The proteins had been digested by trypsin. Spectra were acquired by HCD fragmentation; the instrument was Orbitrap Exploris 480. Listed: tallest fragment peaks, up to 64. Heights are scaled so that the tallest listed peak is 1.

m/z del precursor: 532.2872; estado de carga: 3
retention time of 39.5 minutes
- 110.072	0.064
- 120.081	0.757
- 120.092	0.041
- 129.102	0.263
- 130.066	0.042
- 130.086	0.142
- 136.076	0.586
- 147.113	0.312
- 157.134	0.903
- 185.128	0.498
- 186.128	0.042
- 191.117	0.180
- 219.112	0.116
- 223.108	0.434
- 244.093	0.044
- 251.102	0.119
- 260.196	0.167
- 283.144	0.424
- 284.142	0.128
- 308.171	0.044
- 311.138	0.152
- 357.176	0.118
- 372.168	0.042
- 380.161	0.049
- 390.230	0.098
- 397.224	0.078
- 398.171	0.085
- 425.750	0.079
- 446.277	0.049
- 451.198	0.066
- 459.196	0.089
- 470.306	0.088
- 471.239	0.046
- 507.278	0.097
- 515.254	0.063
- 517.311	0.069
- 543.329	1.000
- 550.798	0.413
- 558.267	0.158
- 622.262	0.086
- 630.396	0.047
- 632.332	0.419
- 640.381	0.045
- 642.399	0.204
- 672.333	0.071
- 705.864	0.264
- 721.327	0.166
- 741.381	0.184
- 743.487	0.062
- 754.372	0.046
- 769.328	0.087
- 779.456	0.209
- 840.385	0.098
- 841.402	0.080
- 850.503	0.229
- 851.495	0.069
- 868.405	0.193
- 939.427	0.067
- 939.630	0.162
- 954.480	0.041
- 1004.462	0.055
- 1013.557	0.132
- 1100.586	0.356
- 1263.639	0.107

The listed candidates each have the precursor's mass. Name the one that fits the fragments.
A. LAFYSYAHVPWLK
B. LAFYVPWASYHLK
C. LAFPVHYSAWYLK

Select A (LAFYSYAHVPWLK).

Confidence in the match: high
Explained peaks: 147.11 [y1], 260.20 [y2], 446.28 [y3], 543.33 [y4], 642.40 [y5], 779.46 [y6], 390.23 [y6++], 425.75 [y7++], 1013.56 [y8], 507.28 [y8++], 1100.59 [y9], 550.80 [y9++], 1263.64 [y10], 632.33 [y10++], 705.86 [y11++], 741.38 [y12++], 185.13 [b2], 129.10 [y1-H2O], 130.09 [y1-NH3], 157.13 [a2], 191.12 [int. AF-CO], 219.11 [int. AF], 223.11 [int. YS-CO], 251.10 [int. YS], 283.14 [int. FY-CO], 284.14 [int. PW], 308.17 [int. AHV], 311.14 [int. FY], 372.17 [int. YAH], 380.16 [int. FYS-H2O], 397.22 [int. PWL], 398.17 [int. FYS], 459.20 [int. SYAH], 110.07 [immonium H], 120.08 [immonium F], 136.08 [immonium Y]